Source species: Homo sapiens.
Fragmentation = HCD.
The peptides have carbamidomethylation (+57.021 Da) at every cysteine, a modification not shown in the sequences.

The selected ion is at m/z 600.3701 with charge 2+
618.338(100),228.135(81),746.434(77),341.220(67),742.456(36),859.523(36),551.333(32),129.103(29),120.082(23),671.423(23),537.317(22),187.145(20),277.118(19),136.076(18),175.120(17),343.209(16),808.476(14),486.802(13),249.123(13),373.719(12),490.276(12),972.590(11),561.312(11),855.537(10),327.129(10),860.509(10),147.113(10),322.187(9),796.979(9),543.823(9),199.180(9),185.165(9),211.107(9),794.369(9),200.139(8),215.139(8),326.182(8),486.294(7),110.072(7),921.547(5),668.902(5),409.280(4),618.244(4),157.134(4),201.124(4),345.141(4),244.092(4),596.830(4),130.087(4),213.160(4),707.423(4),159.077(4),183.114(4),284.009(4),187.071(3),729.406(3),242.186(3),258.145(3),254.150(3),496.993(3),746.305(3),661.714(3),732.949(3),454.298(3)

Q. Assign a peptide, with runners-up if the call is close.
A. LNLLKGAFPAR
Reliability: 99%

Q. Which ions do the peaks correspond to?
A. 120.082: F immonium | 175.120: y1+ | 200.139: a2+ | 211.107: b2-NH3+ | 228.135: b2+ | 242.186: internal LK | 326.182: y3-NH3+ | 341.220: b3+ | 343.209: y3+ | 373.719: y7++ | 454.298: b4+ | 486.802: y9++ | 490.276: y4+ | 543.823: y10++ | 561.312: y5+ | 618.338: y6+ | 729.406: y7-NH3+ | 746.434: y7+ | 859.523: y8+ | 972.590: y9+

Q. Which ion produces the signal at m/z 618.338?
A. m/z 618.338: y6+, the last 6 residues (GAFPAR), charge 1+.